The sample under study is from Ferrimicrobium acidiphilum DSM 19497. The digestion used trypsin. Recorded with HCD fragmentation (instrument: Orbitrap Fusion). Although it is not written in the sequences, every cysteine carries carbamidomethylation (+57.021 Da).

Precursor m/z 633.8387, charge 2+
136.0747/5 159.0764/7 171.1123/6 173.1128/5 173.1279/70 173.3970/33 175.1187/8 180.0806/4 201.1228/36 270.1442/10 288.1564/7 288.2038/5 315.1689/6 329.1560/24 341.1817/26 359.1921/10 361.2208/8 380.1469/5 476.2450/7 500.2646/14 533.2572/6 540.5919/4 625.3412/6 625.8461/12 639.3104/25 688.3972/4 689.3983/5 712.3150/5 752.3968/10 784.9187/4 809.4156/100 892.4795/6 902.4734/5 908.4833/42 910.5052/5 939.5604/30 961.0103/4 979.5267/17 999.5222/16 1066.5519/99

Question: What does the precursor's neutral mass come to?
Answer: From (m/z − 1.00728) × 2 we get 1265.663 Da.

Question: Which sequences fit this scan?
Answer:
1. TVSAVGIYDVSR (confidence 0.99)

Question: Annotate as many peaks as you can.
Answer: y1 +R (175.1187), y3 +VS (361.2208), y4 +D (476.2450), y5 +Y (639.3104), y6 +I (752.3968), y7 +G (809.4156), y8 +V (908.4833), y9 +A (979.5267), y10 +S (1066.5519), b2 +TV (201.1228), b3 +S (288.1564), b4 +A (359.1921), b3-18 (270.1442), b4-18 (341.1817), a2 (173.1279), int SA (159.0764), int AV (171.1123), int SAVG (315.1689), imm(Y) (136.0747)